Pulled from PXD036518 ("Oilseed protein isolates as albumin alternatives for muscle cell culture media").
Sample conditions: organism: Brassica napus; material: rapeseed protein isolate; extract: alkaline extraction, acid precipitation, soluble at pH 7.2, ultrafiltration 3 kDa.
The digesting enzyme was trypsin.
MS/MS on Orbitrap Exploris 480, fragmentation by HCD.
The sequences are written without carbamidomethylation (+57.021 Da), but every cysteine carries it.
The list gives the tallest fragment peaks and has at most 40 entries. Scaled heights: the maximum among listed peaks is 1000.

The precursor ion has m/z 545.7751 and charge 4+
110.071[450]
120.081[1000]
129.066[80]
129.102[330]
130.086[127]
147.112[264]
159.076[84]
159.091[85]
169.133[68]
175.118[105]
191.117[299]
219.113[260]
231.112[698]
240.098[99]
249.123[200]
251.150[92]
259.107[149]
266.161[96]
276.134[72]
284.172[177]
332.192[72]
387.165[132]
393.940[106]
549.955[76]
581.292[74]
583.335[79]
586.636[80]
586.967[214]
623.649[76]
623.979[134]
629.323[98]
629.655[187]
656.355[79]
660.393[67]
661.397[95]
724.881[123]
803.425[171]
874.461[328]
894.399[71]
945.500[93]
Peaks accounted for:
mz,ion
147.11,y1
284.17,y2
583.34,y4
656.36,y10^2+
724.88,y11^2+
549.96,y13^3+
129.10,y1-18
130.09,y1-17
266.16,y2-18
259.11,b2-18
387.17,b3-18
249.12,a2
251.15,internal HL
276.13,internal FQ
110.07,immonium H
120.08,immonium F
159.09,immonium W
Likeliest peptide: EFQQAQHLKACQQWLHK (prob. 90%)
Elemental formula: C97H146N30O26S; Calculated monoisotopic mass: 2179.0745 Da; Error: -1.5 ppm; Explained intensity: 50%; Stretches of unproven order: E1-Q4, A5-Q6, L8-Q13, W14-L15